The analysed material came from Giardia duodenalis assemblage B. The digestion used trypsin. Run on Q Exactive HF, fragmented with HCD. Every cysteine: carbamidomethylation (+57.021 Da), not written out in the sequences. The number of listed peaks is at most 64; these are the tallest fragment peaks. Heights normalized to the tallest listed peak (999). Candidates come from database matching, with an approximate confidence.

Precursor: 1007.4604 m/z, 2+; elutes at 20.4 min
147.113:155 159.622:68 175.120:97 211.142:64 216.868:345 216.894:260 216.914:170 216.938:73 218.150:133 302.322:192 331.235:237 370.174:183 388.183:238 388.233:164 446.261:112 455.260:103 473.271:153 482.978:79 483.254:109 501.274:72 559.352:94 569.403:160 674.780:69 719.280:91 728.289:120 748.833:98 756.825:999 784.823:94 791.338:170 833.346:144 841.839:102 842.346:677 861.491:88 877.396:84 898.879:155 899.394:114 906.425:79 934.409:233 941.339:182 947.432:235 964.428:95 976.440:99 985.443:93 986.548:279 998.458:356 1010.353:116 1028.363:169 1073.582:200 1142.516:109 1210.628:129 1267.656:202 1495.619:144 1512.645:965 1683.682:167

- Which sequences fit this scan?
  TTCSCHGHSPGTTALDIAK 99%

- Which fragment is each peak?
  147.113: y1
218.150: y2
331.235: y3
446.261: y4
559.352: y5
719.280: b14-H2O(2+)
728.289: b14(2+)
784.823: b15(2+)
833.346: b16-H2O(2+)
842.346: b16(2+)
898.879: b17(2+)
906.425: y17(2+)
934.409: b18(2+)
941.339: b8
986.548: y10
998.458: p-H2O(2+)
1010.353: b9-H2O
1028.363: b9
1073.582: y11
1210.628: y12
1267.656: y13
1683.682: b16

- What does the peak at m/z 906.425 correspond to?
  At m/z 906.425: y17(2+), corresponding to the last 17 residues (CSCHGHSPGTTALDIAK), charge 2+.

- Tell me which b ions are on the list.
  b8, b9, b14, b15, b16, b17 and b18.